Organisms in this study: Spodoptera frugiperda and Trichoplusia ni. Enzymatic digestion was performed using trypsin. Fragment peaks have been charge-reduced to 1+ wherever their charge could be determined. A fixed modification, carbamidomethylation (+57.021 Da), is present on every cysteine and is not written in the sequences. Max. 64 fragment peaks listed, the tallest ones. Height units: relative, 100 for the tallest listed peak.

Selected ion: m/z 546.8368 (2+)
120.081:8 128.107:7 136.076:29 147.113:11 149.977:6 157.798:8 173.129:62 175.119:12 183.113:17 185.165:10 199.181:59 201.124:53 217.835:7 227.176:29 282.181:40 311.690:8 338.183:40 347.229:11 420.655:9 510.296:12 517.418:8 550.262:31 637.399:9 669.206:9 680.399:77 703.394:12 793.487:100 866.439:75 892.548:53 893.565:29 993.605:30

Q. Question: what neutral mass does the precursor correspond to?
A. 1091.659 Da, calculated as (m/z − 1.00728) × 2.

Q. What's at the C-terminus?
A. That is lysine (K).

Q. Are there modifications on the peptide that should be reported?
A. No, nothing to report.

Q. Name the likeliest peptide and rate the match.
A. VTVLGIYSIK
Match probability: 99%

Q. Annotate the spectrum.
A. 136.076 = imm Y; 147.113 = y1; 173.129 = a2; 183.113 = b2-H2O; 201.124 = b2; 282.181 = b3-H2O; 347.229 = y3; 510.296 = y4; 680.399 = y6; 793.487 = y7; 892.548 = y8; 993.605 = y9

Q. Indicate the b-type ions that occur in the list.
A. b2.

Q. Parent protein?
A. DNA replication licensing factor MCM5 (SFRICE_003253, A0A2H1W380, Spodoptera frugiperda), residues 259 to 268; number of other genes with the same peptide: 2.

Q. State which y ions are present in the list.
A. y1, y3, y4, y6, y7, y8 and y9.